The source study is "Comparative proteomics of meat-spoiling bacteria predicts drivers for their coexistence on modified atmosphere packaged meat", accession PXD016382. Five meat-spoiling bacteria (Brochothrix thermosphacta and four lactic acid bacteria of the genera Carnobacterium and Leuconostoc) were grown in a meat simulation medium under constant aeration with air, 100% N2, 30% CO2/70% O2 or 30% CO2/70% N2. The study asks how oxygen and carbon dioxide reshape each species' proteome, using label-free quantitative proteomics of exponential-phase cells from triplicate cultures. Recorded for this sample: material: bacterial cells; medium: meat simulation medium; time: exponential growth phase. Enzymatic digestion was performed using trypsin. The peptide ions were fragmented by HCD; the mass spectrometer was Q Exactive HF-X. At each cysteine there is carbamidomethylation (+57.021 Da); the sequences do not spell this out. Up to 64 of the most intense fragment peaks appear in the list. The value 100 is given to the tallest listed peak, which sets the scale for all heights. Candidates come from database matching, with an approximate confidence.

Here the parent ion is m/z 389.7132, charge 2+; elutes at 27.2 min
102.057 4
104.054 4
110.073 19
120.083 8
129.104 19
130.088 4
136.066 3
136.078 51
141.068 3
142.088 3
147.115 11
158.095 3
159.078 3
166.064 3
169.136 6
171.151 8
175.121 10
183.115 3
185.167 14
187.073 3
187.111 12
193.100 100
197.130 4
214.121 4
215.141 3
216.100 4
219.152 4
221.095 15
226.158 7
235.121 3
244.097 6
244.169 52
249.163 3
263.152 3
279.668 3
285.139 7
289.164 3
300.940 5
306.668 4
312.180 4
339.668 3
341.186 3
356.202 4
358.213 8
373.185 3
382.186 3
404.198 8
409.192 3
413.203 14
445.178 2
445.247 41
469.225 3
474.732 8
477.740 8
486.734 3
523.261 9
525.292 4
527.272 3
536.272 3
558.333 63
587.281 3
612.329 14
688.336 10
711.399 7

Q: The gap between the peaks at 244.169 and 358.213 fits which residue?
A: The spacing comes out at 114.044. That corresponds to asparagine (N), residue mass 114.043.

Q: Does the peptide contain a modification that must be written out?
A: The answer is no.

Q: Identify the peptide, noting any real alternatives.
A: GYISNPK
Probability: 0.99
Alternatives: none found

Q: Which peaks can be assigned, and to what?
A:
129.104 y1-H2O
130.088 y1-NH3
136.078 imm. Y
147.115 y1
193.100 a2
214.121 y4-H2O²⁺
221.095 b2
226.158 y2-H2O
244.169 y2
279.668 y5²⁺
341.186 y3-NH3
358.213 y3
445.247 y4
558.333 y5

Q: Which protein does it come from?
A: 33 kDa chaperonin (hslO, A0AAW9K0G2, Carnobacterium maltaromaticum), residues 88 to 94.

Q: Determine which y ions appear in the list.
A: y1, y2, y3, y4 and y5.